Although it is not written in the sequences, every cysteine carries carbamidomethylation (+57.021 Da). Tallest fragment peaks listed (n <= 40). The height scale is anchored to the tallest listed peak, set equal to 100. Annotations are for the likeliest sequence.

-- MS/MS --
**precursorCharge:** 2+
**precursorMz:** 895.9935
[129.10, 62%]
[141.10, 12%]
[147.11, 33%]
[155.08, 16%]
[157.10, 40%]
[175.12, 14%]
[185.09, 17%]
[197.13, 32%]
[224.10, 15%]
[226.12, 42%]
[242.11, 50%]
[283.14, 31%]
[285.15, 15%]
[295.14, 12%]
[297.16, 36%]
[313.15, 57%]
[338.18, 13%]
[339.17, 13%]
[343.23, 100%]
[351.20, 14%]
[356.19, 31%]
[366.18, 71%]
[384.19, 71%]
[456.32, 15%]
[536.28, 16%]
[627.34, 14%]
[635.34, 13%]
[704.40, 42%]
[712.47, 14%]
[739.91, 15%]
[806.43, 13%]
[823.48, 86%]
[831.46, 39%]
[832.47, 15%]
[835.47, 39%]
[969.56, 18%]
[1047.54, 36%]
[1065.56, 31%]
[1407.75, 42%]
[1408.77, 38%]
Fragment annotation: 147.11 (y1 +K), 343.23 (y3 +PV), 456.32 (y4 +L), 712.47 (y6 +QK), 969.56 (y9 +AAD), 704.40 (y14++), 739.91 (y15++ +A), 185.09 (b2 +SP), 242.11 (b3 +G), 313.15 (b4 +A), 384.19 (b5 +A), 129.10 (y1-H2O), 224.10 (b3-H2O), 295.14 (b4-H2O), 366.18 (b5-H2O), 157.10 (a2), 285.15 (a4), 356.19 (a5), 155.08 (internal PG), 197.13 (internal PV), 226.12 (internal PGA), 283.14 (internal PAN), 297.16 (internal PGAA)
Proposed sequence: SPGAAPANGVAADQKLPVK [99%]
Mods: none
Explained intensity: 65%
Bond coverage: 9 of 18
Protein match: Translation initiation factor 4B (NCU00457, Q7RXY7)
Taxon: Neurospora crassa
Residues the ladder does not order: S1-P2, P6-V10, A11-D13, Q14-K15, P17-V18

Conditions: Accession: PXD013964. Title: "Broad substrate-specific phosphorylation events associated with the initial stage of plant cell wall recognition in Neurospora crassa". Species: Neurospora crassa. Experimental condition: strain: FGSC 2489; genotype: wild type; medium: Vogel's salts, pre-grown on 2% sucrose; treatment: glucomannodextrins; dose: 2 mM; time: 2 minute. Enzyme used for proteolysis: trypsin. Spectra were acquired on Q Exactive.